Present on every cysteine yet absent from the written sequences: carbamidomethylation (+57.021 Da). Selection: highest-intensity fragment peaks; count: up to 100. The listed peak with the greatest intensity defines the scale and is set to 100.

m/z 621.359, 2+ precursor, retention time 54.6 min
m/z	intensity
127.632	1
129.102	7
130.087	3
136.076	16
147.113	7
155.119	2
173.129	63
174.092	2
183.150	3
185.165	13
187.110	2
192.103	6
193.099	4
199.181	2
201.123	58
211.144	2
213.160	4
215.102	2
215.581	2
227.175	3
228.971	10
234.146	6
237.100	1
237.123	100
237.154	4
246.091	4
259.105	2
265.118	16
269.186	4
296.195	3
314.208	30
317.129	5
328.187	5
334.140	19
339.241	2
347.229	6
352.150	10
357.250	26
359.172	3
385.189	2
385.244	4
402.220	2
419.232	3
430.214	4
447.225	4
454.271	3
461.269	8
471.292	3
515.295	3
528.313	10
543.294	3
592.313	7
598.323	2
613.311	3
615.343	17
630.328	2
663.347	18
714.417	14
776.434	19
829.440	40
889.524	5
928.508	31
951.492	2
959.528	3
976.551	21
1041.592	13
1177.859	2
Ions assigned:
y1 +K	147.113
y3 +PL	357.250
y4 +N	471.292
y6 +SG	615.343
y8 +DV	829.440
y9 +V	928.508
y10 +L	1041.592
b2 +SL	201.123
b3 +L	314.208
y1-H2O	129.102
y1-NH3	130.087
y3-H2O	339.241
y4-NH3	454.271
y6-NH3	598.323
b3-H2O	296.195
a2	173.129
internal PL-CO	183.150
internal LV-CO	185.165
internal VS	187.110
internal LL-CO	199.181
internal PL	211.144
internal LV	213.160
internal VD	215.102
internal LL	227.175
internal SGN	259.105
internal LVD	328.187
Sequences that fit:
1. SLLVDVSGNPLK - very strong, 99%
Modifications: none; Elemental formula: C55H96N14O18; Calculated monoisotopic mass: 1240.7027 Da; Explained intensity: 49%; Cleavages seen: 7 of 11; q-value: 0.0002; Stretches of unproven order: S1-L2, D5-V6, S7-G8, P10-L11

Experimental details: enzyme=trypsin. Fragmentation: HCD; instrument: Orbitrap Exploris 480.